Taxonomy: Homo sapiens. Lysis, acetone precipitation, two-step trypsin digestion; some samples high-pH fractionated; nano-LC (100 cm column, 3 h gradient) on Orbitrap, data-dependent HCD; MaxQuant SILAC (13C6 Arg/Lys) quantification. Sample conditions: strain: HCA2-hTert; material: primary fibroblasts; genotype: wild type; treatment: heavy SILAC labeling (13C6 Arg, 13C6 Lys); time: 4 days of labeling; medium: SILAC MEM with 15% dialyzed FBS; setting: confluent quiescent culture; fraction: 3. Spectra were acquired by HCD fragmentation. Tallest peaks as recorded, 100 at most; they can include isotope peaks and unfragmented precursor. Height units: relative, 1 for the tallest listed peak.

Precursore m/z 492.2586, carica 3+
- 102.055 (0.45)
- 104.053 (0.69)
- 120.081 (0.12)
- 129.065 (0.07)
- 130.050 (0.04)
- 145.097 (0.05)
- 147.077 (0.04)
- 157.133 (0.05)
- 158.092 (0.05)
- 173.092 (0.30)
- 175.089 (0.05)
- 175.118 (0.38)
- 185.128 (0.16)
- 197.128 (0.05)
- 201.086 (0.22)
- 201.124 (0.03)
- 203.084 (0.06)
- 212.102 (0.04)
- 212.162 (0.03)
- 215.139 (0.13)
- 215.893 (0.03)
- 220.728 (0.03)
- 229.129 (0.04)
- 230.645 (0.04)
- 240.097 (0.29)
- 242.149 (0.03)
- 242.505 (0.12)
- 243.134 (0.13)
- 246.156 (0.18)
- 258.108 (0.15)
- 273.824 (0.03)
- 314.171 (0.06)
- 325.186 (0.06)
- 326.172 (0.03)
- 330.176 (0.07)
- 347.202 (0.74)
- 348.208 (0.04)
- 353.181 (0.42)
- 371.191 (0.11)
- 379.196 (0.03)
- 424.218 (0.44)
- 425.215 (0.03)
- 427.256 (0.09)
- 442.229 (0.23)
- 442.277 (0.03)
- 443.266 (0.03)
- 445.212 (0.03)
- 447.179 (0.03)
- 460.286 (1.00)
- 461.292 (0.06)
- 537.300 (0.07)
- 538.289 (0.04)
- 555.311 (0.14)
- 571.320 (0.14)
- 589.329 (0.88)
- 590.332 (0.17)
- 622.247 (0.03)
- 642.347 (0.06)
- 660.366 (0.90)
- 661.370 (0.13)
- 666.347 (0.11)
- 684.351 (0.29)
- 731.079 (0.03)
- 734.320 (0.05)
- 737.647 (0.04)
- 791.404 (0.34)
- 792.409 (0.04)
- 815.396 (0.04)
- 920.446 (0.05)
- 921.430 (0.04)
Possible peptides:
1) EQLALEMAELTAR: 99%
Modifications: none
Monoisotopic mass: 1473.7497 Da
Mass error: +2.9 ppm
Bond coverage: 11 of 12
Source protein: Moesin (MSN, P26038)
Annotation:
mz,ion
102.055,a1
104.053,immonium M
145.097,internal TA-CO
157.133,internal LA-CO
158.092,y1-NH3
173.092,internal TA
175.089,internal MA-CO
175.118,y1
185.128,internal LA
197.128,internal LT-H2O
201.086,internal AE
203.084,internal MA
215.139,internal LT
229.129,y2-NH3
230.645,y4^2
240.097,b2-H2O
242.149,internal QL
243.134,internal LE
246.156,y2
258.108,b2
314.171,internal ALE
330.176,y3-NH3
347.202,y3
348.208,y3+i
353.181,b3-H2O
371.191,b3
424.218,b4-H2O
427.256,internal LALE
442.229,b4
442.277,y4-H2O
445.212,internal ALEM
460.286,y4
461.292,y4+i
537.300,b5-H2O
538.289,b5-NH3
555.311,b5
571.320,y5-H2O
589.329,y5
590.332,y5+i
660.366,y6
661.370,y6+i
666.347,b6-H2O
684.351,b6
791.404,y7
792.409,y7+i
815.396,b7
920.446,y8